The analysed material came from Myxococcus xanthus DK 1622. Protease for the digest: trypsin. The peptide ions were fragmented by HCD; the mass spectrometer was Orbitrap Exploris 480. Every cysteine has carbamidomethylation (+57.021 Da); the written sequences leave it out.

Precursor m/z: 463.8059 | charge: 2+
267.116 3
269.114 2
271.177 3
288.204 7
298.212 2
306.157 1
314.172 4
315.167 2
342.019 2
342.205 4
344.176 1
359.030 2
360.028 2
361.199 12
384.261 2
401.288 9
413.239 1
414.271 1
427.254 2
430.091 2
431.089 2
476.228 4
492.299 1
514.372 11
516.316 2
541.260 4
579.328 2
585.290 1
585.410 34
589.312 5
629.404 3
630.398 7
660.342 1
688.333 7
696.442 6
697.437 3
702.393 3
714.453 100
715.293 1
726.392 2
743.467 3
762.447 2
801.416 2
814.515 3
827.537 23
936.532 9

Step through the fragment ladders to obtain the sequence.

The 2+ precursor ion, m/z 463.8059, has neutral mass 925.597 Da.

y-ion ladder, read starting at the C-terminus, from H2O plus a proton (19.018):
y2 288.204: +269.186 = maybe L/I + R; order not shown
y3 401.288: +113.084 = L/I
y4 514.372: +113.084 = L/I
y5 585.410: +71.038 = A
y6 714.453: +129.043 = E
y7 827.537: +113.084 = L/I
Intact peptide (MH+) less the final y ion: 99.07 = V

b series | from N-terminus | start H+ (1.007):
b ion 342.205: +341.198 = residues left unassigned
b ion 413.239: +71.034 = A

Putting the steps together: VLEALL<gap 269.186>. This is not a full sequence. I and L are not distinguished.

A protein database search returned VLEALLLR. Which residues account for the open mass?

- LR: calculated 269.185, observed 269.186
Whole peptide: calculated 925.596 Da, measured 925.597.

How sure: almost certain, 99%
Ion assignments: 271.177 y2-NH3, 288.204 y2, 298.212 int ALL, 314.172 int LEA, 342.205 b3, 384.261 y3-NH3, 401.288 y3, 413.239 b4, 414.271 y7^2, 427.254 int LEAL, 514.372 y4, 585.410 y5, 696.442 y6-H2O, 714.453 y6, 827.537 y7
Probable co-eluting peptide: KGEPEFLLDWR, charge 3, m/z 463.91; its peaks: 315.167 b3, 361.199 y2, 476.228 y3, 541.260 b5, 589.312 y4, 688.333 b6, 702.393 y5, 801.416 b7